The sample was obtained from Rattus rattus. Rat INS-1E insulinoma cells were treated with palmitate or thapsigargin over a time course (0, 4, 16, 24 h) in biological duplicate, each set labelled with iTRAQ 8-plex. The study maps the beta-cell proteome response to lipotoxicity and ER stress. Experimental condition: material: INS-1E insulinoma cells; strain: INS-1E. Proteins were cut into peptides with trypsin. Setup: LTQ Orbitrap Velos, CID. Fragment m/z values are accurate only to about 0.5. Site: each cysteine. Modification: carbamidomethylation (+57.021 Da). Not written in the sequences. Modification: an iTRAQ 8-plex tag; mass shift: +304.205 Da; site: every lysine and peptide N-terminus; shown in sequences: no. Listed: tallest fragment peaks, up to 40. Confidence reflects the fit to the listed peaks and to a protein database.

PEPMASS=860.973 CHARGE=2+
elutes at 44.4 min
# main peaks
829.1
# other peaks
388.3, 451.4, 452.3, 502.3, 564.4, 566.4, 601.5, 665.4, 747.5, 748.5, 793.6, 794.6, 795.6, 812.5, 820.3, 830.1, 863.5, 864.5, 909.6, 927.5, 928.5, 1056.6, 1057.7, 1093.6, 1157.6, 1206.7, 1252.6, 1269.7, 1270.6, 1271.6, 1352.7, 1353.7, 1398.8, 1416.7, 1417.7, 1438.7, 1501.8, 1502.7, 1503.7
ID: M(+15.99)NVFDTELK
Confidence: probable, 95%
Chemical formula: C62[13C]14H125N17[15N]2O23S | Explained intensity: 31% | Precursor neutral mass: 1719.931 Da
Explained peaks: y4 794.6 | b5 927.5 | y6 1056.6 | y1 451.4 | b3 665.4 | y2 564.4 | y8 1269.7 | y4 M+1 795.6 | b4 812.5 | b7 1157.6 | y6 M+1 1057.7 | b5 M+1 928.5 | b1 452.3 | b2 566.4